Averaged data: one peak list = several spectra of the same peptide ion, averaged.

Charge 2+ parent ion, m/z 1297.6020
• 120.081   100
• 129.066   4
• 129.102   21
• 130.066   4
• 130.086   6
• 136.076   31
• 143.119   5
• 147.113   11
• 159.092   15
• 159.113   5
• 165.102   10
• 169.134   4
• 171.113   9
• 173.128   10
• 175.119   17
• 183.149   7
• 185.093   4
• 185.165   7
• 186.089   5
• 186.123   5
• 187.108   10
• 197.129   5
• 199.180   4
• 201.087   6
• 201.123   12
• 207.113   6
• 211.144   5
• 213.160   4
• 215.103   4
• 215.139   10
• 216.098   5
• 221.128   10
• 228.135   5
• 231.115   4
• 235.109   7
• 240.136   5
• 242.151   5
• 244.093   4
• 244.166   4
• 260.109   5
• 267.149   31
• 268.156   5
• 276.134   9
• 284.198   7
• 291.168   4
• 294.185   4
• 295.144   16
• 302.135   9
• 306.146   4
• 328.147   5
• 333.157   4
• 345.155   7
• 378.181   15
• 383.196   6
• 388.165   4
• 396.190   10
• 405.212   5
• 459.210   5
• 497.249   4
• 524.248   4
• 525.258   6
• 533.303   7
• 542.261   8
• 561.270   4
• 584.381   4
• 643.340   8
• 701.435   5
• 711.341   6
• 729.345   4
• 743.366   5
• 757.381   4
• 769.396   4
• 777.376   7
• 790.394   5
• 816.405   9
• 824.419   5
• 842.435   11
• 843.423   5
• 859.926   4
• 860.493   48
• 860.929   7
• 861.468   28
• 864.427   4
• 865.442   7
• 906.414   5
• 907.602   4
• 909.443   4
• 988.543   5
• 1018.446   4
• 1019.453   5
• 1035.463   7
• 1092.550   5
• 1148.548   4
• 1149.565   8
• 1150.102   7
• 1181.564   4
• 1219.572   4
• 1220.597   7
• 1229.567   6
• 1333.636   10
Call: FFTFM(+15.99)SIEEINALEEEDKNSGK (very strong, 99%)
Modified residues: oxidation on M5 | Formula: C114H172N26O41S | Bond coverage: 14 of 21 | Protein: Tyrosine--tRNA ligase (tyrS, P0AGJ9) | Location: 274-295
Ions assigned:
y1 +K: 147.113
y3 +SG: 291.168
y4 +N: 405.212
y5 +K: 533.303
y7 +ED: 777.376
y8 +E: 906.414
y9 +E: 1035.463
y10 +L: 1148.548
y11 +A: 1219.572
y12 +N: 1333.636
y16^2: 909.443
b2 +FF: 295.144
b3 +T: 396.190
b8: 1019.453
y1-H2O: 129.102
y1-NH3: 130.086
y2-H2O: 186.123
y2-NH3: 187.108
y9-NH3: 1018.446
b3-H2O: 378.181
b4-H2O: 525.258
a2: 267.149
int SIEE: 459.210
imm F: 120.081
a2 M+1: 268.156

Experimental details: The sample derives from Escherichia coli. Which fragmentation method? HCD.